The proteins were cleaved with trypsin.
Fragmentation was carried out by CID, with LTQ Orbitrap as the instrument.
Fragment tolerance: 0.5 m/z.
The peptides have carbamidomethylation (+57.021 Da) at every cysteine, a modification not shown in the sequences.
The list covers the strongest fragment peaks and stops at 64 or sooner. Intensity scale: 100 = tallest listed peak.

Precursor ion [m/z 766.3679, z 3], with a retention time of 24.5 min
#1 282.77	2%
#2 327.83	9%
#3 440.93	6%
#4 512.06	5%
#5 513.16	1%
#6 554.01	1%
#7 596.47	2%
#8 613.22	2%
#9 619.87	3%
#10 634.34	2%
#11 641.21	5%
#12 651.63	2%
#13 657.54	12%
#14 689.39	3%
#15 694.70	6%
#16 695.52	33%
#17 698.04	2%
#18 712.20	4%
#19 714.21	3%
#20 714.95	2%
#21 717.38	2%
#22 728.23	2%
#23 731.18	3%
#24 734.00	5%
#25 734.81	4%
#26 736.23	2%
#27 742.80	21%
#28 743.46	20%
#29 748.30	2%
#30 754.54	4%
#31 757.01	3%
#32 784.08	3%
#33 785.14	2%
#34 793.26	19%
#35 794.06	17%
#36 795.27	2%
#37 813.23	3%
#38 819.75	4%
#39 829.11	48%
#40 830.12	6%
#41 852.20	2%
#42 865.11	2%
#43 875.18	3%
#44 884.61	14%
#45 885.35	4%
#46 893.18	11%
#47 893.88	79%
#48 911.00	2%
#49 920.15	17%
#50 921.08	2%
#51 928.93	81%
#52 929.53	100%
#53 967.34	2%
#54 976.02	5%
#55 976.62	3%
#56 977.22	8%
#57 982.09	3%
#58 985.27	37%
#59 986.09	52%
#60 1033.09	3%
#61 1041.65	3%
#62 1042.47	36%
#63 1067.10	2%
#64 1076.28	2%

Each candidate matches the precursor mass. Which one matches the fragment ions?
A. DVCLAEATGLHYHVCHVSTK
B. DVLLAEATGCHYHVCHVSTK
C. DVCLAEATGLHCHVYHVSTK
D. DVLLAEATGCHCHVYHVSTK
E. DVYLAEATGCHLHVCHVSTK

The answer is B. For the b and y ions, the match counts are 9 for A, 22 for B, 5 for C, 18 for D and 11 for E.

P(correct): 0.99
Annotation: 327.83 (b3) | 440.93 (b4) | 512.06 (b5) | 513.16 (b5 isotope) | 634.34 (y10^2+) | 641.21 (b6) | 657.54 (y17^3+ or b12-NH3^2+) | 712.20 (b7) | 731.18 (y6) | 742.80 (y12^2+) | 793.26 (y13^2+) | 813.23 (b8) | 829.11 (y14^2+) | 884.61 (y15-NH3^2+ or y15-H2O^2+) | 893.88 (y15^2+) | 920.15 (y16-NH3^2+ or y16-H2O^2+) | 928.93 (y16^2+) | 985.27 (y17^2+) | 1042.47 (y18^2+)